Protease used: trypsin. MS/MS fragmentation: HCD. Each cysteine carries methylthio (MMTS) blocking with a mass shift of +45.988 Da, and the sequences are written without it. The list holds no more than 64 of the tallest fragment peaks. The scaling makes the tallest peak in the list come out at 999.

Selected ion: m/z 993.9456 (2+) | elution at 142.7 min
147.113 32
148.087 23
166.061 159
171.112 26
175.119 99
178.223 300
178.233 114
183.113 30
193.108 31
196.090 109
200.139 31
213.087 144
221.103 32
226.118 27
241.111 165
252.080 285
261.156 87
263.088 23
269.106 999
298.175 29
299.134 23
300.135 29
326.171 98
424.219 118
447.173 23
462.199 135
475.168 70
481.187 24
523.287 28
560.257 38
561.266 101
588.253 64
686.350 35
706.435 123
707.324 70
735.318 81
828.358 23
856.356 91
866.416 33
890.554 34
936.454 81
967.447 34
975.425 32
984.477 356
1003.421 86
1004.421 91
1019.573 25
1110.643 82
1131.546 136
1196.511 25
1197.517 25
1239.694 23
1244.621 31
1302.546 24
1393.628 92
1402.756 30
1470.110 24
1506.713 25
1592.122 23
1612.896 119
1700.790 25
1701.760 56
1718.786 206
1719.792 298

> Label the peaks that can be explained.
* 147.113 = y1 +K
* 261.156 = y2 +N
* 424.219 = y3 +Y
* 523.287 = y4 +V
* 686.350 = y5 +Y
* 984.477 = y8 +PSN
* 1131.546 = y9 +F
* 1244.621 = y10 +L
* 1393.628 = y11 +C
* 1506.713 = y12 +I
* 1718.786 = y14 +PD
* 269.106 = b2 +MH
* 481.187 = b4 +PD
* 856.356 = b7 +ICL
* 1003.421 = b8 +F
* 967.447 = y8-NH3
* 1700.790 = y14-H2O
* 1701.760 = y14-NH3
* 241.111 = a2
* 828.358 = a7
* 975.425 = a8
* 213.087 = internal PD
* 263.088 = internal IC
* 299.134 = internal PSN
* 326.171 = internal PDI
* 462.199 = internal PSNY
* 475.168 = internal PDIC
* 561.266 = internal PSNYV
* 588.253 = internal PDICL
* 735.318 = internal PDICLF
* 1004.421 = b8 M+1
* 1719.792 = y14 M+1

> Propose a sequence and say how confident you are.
MHPDICLFPSNYVYNK, 99%

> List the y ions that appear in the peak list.
y1, y2, y3, y4, y5, y8, y9, y10, y11, y12 and y14.